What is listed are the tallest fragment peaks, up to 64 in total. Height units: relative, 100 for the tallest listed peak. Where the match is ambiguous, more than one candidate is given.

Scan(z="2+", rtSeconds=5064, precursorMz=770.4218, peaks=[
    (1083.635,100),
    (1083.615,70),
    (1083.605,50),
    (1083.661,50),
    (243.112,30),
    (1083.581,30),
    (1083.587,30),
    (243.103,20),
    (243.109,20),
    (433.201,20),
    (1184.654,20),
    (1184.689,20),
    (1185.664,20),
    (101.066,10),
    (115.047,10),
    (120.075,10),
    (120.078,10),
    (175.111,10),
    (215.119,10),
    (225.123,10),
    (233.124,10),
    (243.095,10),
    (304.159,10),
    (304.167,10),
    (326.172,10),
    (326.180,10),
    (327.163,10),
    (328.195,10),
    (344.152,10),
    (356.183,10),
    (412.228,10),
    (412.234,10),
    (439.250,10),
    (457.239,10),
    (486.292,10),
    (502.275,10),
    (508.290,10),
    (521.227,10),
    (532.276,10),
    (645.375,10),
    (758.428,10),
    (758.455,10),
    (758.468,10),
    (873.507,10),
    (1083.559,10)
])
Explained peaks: 304.16 = y2+ +ER, 433.20 = y3+ +E, 532.28 = y4+ +V, 758.43 = y6+ +LI, 1083.61 = y9+ +PID, 1184.65 = y10+ +T, 243.11 = b3+ +GGQ, 457.24 = b5+ +LT, 1185.66 = y10+ isotope
Top candidate: GGQLTPIDLIVEER (prob. 0.99)
Formula: C67H114N18O23 | Precursor mass error: -0.9 ppm | Matched intensity: 21% | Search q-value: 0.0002 | Source protein: Branched-chain-amino-acid aminotransferase (CHLRE_05g245900v5, A0A2K3DS60) | Taxon: Chlamydomonas reinhardtii | Observed mass: 1538.829 Da | Stretches of unproven order: G1-Q3, P6-D8, E13-R14

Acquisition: The analysed material came from Chlamydomonas reinhardtii. The sample was digested using trypsin. Acquisition instrument: TripleTOF 5600.